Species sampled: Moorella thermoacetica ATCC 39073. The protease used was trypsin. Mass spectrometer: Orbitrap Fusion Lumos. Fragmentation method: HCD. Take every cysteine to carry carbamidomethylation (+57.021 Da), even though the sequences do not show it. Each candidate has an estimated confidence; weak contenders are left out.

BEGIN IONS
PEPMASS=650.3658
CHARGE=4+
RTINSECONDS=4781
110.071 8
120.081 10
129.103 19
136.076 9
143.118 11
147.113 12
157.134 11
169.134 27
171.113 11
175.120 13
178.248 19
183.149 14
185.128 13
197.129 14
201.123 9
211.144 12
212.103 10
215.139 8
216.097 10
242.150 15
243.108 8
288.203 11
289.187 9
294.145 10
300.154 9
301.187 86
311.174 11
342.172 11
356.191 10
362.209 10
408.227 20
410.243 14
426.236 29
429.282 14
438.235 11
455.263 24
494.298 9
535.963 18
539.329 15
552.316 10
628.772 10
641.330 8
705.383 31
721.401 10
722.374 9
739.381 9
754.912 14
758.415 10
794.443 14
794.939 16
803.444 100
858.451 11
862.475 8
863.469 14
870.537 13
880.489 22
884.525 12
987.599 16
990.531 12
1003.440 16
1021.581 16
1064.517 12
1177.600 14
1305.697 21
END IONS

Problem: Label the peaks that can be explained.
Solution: imm(H) at 110.071 | a2 at 129.103 | y1 at 147.113 | int. AL-CO at 157.134 | int. PV-CO at 169.134 | int. LP-CO at 183.149 | int. AL at 185.128 | int. PV at 197.129 | int. LS at 201.123 | int. LP at 211.144 | int. SQ at 216.097 | int. QI at 242.150 | int. GNA at 243.108 | y3 at 301.187 | int. GNAL at 356.191 | int. PLSQ at 426.236 | y4 at 429.282 | b5-NH3 at 438.235 | b5 at 455.263 | y15+++ at 535.963 | b6 at 552.316 | y13++ at 705.383 | y14++ at 754.912 | y15-H2O++ at 794.443 | y15-NH3++ at 794.939 | y15++ at 803.444 | b9-H2O at 862.475 | b9-NH3 at 863.469 | b9 at 880.489 | y8 at 884.525 | y9 at 1021.581

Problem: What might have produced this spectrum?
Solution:
1. VGNALPLSQIPVGTMVHNVELKPGK | 0.99

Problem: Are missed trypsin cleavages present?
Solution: No site was missed.

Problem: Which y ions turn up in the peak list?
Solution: y1, y3, y4, y8, y9, y13, y14 and y15.

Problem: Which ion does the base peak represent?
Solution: The signal at m/z 803.444 corresponds to y15++, namely the last 15 residues (PVGTMVHNVELKPGK), charge 2+.

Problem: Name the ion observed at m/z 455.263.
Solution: m/z 455.263 is labelled b5, which refers to the first 5 residues (VGNAL), charge 1+.